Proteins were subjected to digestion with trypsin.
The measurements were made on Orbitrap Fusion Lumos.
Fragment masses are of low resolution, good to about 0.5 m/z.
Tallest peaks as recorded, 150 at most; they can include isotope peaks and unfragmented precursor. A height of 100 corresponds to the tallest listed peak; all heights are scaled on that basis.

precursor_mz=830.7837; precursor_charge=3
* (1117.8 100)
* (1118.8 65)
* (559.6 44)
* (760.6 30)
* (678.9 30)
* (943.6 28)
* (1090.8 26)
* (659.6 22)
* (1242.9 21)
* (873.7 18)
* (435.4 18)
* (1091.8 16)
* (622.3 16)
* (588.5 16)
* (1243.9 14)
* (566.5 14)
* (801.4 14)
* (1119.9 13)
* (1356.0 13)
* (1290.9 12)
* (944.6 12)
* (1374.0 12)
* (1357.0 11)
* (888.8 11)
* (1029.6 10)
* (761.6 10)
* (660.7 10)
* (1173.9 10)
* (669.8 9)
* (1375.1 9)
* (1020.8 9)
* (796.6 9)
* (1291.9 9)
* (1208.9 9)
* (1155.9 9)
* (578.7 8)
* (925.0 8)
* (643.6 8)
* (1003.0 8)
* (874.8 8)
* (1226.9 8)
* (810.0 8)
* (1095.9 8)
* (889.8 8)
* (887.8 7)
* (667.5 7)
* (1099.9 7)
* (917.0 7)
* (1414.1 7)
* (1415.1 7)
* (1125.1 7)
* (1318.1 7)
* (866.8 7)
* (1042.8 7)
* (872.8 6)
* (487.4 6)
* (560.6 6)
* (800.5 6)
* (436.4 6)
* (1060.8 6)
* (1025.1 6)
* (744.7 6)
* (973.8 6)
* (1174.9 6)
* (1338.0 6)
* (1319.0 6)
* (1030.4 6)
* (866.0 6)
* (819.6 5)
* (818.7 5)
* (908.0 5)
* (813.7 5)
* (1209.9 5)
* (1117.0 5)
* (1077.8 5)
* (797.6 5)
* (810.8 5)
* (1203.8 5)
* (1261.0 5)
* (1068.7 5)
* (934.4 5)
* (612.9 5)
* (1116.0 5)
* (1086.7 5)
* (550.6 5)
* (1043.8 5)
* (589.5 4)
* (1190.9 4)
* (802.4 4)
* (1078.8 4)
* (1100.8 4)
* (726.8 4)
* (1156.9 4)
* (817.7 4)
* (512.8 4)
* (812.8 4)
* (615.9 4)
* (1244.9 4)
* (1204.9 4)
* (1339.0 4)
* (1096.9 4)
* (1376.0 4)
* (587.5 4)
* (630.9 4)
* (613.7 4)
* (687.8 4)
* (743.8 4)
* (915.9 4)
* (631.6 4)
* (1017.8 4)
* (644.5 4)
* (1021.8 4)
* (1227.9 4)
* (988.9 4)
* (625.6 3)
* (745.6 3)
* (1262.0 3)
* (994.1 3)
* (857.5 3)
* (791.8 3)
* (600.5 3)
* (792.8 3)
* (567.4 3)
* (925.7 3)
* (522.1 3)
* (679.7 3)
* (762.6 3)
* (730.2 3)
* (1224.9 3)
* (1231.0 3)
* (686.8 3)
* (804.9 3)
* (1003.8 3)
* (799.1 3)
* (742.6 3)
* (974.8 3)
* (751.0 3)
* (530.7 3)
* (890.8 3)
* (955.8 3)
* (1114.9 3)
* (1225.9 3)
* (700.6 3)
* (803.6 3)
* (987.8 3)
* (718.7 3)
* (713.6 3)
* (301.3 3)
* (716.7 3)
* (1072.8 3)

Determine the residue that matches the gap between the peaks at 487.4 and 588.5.
The step is 101.1; threonine (T) has residue mass 101.0 and matches it.

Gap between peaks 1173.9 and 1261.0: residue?
A gap of 87.1 fits serine (S), residue mass 87.0.

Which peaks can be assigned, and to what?
301.3 y3, 487.4 y5, 559.6 y11 2+, 588.5 y6, 589.5 y6 isotope, 622.3 b12-H2O 2+, 643.6 b6, 644.5 b6 isotope, 659.6 y7, 660.7 y7 isotope, 760.6 y8, 761.6 y8 isotope, 872.8 b8, 873.7 y9, 874.8 y9 isotope, 973.8 b9, 974.8 b9 isotope, 1003.0 b19 2+, 1020.8 y10, 1021.8 y10 isotope, 1060.8 b10, 1117.8 y11, 1118.8 y11 isotope, 1155.9 b11-H2O, 1173.9 b11, 1174.9 b11 isotope, 1261.0 b12, 1262.0 b12 isotope, 1374.0 b13, 1375.1 b13 isotope

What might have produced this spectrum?
1. IELSSLTQTSISLPFITATADGPK (99%)

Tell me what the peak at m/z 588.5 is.
m/z 588.5 represents y6, namely the last 6 residues (TADGPK), charge 1+.

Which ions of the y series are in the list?
y3, y5, y6, y7, y8, y9, y10 and y11.

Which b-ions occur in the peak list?
b6, b8, b9, b10, b11, b12, b13 and b19.

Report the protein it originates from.
Uncharacterized protein (SELMODRAFT_235653, D8T059), residues 287 to 310 (other genes whose proteins hold it: 1).